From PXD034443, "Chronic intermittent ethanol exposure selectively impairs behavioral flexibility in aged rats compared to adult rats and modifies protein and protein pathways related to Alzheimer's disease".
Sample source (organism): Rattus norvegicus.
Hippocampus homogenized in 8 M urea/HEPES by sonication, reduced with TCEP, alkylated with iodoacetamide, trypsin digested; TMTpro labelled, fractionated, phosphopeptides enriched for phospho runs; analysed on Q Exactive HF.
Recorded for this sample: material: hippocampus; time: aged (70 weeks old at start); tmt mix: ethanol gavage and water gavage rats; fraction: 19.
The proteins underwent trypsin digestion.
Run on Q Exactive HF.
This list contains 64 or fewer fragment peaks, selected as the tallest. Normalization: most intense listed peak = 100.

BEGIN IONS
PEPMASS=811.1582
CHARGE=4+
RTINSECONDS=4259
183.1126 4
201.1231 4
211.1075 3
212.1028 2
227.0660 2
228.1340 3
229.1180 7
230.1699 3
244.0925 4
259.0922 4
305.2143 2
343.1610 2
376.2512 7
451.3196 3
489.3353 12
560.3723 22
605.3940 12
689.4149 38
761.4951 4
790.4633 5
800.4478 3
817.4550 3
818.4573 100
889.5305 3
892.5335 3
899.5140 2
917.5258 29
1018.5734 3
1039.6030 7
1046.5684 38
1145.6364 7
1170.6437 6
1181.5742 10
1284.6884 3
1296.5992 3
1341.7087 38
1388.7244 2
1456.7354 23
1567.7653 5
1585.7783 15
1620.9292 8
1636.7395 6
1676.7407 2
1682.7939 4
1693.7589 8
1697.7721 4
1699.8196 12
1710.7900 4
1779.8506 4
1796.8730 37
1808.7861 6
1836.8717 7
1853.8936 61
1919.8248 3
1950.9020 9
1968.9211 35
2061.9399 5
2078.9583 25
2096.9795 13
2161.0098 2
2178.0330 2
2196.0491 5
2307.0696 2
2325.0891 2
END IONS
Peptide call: (tmtpro)-ALAEEVEVQDGPNEDGNMFMRPGK(tmtpro) [confident, 99%]
Chemical formula: C126[13C]14H223N33[15N]4O46S2; Precursor mass error: -0.1 ppm; Explained intensity: 90%; Cleavages seen: 22 of 23; Protein: Cytochrome c-1 (Cyc1, D3ZFQ8); Location: 148-171; Organism: Rattus norvegicus; Precursor neutral mass: 3240.604 Da
Annotation:
ion	m/z
int. EV-CO	201.1231
int. EV-H2O	211.1075
int. PN	212.1028
int. VQ	228.1340
int. EV	229.1180
int. QD	244.0925
int. EE	259.0922
whole tag	305.2143
int. VQD	343.1610
b1	376.2512
y1	451.3196
b2	489.3353
b3	560.3723
y3	605.3940
b4	689.4149
y4	761.4951
a5	790.4633
b5-H2O	800.4478
b5	818.4573
a6	889.5305
y5	892.5335
b6-H2O	899.5140
b6	917.5258
a7	1018.5734
y6	1039.6030
b7	1046.5684
b8	1145.6364
y7	1170.6437
y8	1284.6884
y9	1341.7087
b10	1388.7244
y10	1456.7354
y11-H2O	1567.7653
y11	1585.7783
y12-NH3	1682.7939
y12	1699.8196
y13-NH3	1779.8506
y13	1796.8730
y14-NH3	1836.8717
y14	1853.8936
y15-H2O	1950.9020
y15	1968.9211
y16-H2O	2078.9583
y16	2096.9795
y17-H2O	2178.0330
y17	2196.0491
y18-H2O	2307.0696
y18	2325.0891